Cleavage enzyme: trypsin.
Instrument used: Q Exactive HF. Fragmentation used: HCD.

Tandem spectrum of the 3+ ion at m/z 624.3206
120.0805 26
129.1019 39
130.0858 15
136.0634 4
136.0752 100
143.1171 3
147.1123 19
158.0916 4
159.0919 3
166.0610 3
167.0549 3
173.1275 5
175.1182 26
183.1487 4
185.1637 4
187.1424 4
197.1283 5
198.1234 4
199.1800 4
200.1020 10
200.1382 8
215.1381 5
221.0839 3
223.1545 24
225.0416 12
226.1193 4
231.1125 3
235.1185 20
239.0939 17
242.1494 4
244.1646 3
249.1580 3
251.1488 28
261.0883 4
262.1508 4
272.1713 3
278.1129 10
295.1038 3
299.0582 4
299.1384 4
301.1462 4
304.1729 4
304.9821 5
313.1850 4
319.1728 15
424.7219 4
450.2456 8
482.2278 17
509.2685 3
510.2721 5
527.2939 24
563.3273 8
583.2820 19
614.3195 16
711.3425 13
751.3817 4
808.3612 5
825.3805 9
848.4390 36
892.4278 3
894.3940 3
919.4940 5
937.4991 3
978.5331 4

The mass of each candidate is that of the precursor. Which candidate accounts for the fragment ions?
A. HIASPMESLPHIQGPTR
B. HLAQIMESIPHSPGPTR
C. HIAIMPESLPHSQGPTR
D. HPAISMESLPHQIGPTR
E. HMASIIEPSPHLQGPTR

Best fit: B
Ion matches (b and y): 2 for A, 9 for B, 2 for C, 3 for D and 1 for E.

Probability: 0.99
Ion assignments: 848.4390 is y8; 251.1488 is b2; 175.1182 is y1; 527.2939 is y5; 223.1545 is a2; 614.3195 is y6; 563.3273 is b5; 450.2456 is b4; 510.2721 is y5-NH3; 313.1850 is int LAQ; 158.0916 is y1-NH3; 304.1729 is b3-H2O; 424.7219 is y8²⁺; 751.3817 is y7; 892.4278 is b8-H2O